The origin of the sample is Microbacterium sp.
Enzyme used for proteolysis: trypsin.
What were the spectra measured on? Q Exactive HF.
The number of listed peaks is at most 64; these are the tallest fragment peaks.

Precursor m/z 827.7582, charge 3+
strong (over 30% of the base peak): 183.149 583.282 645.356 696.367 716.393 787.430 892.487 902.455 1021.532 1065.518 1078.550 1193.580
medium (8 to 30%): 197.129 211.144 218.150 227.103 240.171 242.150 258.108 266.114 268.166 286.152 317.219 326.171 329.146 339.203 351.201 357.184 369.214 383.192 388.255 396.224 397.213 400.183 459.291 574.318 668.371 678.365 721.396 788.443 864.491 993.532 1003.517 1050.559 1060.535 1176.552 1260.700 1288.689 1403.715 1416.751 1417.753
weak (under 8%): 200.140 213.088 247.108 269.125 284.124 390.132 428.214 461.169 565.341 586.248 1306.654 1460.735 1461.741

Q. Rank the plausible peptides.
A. ERAPELPVEGPIQYDAAADAAVAK
Confidence: 99%
Competing matches: none in contention

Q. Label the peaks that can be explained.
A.
int LP-CO	183.149
int PV	197.129
y2-H2O	200.140
int LP	211.144
y2	218.150
int PE	227.103
int IQ	242.150
int DAA	258.108
int EGP-H2O	266.114
int GPI	268.166
b2-NH3	269.125
int EGP	284.124
b2	286.152
y3	317.219
int PVE	326.171
int DAAA	329.146
int PIQ	339.203
b3	357.184
int PVEG	383.192
y4	388.255
int GPIQ	396.224
b7 2+	397.213
y5	459.291
y6	574.318
b5	583.282
y7	645.356
a6	668.371
b6	696.367
y8	716.393
y9	787.430
a8	864.491
b8	892.487
y10	902.455
a9	993.532
b9-H2O	1003.517
b9	1021.532
a10	1050.559
b10-H2O	1060.535
y11	1065.518
b10	1078.550
y12-NH3	1176.552
y12	1193.580
a12	1260.700
b12	1288.689
y13	1306.654
y14	1403.715
b13	1416.751
b13 iso1	1417.753
y15	1460.735
y15 iso1	1461.741

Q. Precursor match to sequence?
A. Compared with the calculated m/z (827.7588), the error amounts to -0.8 ppm.